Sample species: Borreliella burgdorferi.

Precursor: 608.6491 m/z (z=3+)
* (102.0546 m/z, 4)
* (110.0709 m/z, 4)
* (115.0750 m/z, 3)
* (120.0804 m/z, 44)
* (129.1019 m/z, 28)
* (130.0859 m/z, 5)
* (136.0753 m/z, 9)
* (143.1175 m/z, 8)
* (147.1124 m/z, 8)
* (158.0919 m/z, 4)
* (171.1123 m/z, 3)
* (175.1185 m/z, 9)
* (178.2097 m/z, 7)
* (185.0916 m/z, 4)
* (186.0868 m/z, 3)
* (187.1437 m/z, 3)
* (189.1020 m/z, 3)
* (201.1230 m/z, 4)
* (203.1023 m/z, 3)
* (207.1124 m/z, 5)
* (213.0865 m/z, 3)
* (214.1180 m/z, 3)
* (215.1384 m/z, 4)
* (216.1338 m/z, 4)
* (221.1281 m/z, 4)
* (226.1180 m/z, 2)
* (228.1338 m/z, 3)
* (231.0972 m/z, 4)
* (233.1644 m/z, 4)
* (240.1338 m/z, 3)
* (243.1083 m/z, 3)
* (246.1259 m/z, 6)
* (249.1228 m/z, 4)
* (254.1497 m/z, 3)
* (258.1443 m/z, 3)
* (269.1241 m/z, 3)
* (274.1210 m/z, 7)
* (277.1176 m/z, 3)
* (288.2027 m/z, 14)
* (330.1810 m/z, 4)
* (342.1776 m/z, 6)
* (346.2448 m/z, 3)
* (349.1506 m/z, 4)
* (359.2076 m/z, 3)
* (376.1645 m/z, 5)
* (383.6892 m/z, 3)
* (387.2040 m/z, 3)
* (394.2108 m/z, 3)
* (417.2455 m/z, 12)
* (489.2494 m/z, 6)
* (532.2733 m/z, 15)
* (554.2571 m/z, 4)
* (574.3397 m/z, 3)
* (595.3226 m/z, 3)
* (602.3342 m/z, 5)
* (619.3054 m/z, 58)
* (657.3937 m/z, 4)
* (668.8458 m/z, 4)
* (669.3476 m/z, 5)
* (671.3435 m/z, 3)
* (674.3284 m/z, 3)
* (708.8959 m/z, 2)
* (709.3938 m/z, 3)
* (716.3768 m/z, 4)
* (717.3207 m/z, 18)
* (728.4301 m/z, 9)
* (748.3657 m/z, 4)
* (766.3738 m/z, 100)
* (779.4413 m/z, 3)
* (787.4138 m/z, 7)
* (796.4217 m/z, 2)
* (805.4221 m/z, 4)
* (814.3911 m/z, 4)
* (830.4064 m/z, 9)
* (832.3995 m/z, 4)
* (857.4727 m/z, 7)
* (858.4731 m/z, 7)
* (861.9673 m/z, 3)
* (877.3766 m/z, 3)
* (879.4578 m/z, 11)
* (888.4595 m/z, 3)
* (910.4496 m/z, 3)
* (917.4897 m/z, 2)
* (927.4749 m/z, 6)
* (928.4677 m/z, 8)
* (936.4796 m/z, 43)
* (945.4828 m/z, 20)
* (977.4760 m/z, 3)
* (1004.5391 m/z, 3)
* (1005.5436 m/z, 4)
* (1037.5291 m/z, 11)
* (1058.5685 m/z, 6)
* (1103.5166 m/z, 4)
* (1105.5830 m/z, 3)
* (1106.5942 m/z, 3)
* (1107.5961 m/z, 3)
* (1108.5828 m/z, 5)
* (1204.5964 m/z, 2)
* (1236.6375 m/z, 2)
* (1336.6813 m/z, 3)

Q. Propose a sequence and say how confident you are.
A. SKC(cam)IINATGIFSDEIR [confident]

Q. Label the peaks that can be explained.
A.
y6 766.37
y5 619.31
imm. F 120.08
y8 936.48
b9 945.48
y4 532.27
y2 288.20
y3 417.25
y9 1037.53
y7 879.46
y1 175.12
int(GI-CO) 143.12
b7 787.41
int(C(cam)I) 274.12
b9-H2O 927.47
b4 489.25
int(C(cam)I-CO) 246.13
b10 1058.57
b5 602.33
b3 376.16
b2 216.13
imm. E 102.05
b6 716.38
y6-H2O 748.37
y1-NH3 158.09
b7++ 394.21
int(IN) 228.13
int(C(cam)II) 387.20
int(GI) 171.11
int(NA) 186.09
b8 888.46
y6++ 383.69
a5 574.34
y11-H2O 1204.60
a9 917.49

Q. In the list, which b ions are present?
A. b2, b3, b4, b5, b6, b7, b8, b9 and b10.

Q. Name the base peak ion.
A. Ion: y6. m/z: 766.3738. Corresponds to the last 6 residues (FSDEIR), charge 1+.

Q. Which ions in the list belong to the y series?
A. y1, y2, y3, y4, y5, y6, y7, y8 and y9.